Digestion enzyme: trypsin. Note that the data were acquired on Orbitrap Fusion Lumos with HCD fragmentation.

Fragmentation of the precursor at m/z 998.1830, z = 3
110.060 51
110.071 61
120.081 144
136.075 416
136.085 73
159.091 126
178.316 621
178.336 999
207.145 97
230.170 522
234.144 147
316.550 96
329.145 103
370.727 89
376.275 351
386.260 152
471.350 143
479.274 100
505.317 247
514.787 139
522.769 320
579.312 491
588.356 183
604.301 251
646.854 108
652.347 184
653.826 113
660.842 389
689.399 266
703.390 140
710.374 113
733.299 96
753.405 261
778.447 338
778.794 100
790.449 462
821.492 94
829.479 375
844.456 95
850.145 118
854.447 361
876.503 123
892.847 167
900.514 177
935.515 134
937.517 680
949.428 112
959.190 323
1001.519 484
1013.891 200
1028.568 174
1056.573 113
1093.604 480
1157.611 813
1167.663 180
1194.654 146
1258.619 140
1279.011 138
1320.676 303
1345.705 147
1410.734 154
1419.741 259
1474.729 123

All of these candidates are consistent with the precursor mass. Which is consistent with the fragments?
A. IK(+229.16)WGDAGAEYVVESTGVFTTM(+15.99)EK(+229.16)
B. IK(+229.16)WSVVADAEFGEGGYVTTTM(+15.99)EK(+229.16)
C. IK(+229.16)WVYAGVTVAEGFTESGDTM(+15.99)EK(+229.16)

Answer A: IK(+229.16)WGDAGAEYVVESTGVFTTM(+15.99)EK(+229.16). A count of matched b and y ions gives 20 for A, 6 for B and 5 for C.

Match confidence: very strong
Identified fragments: Imm-F at 120.081, Imm-Y at 136.075, Imm-W at 159.091, whole tag at 230.170, internal AGAE at 329.145, y1 at 376.275, b2 at 471.350, b7++ at 479.274, y2 at 505.317, b8++ at 514.787, b9++ at 579.312, y3-CH4SO at 588.356, y3 at 652.347, b10++ at 660.842, y4-CH4SO at 689.399, b11++ at 710.374, y4 at 753.405, y5-CH4SO at 790.449, b5 at 829.479, y5 at 854.447, b6 at 900.514, y6-CH4SO at 937.517, y6 at 1001.519, b8 at 1028.568, y8-CH4SO at 1093.604, b9 at 1157.611, y9-CH4SO at 1194.654, b10 at 1320.676, y10 at 1345.705, y11-CH4SO at 1410.734, b11 at 1419.741, y11 at 1474.729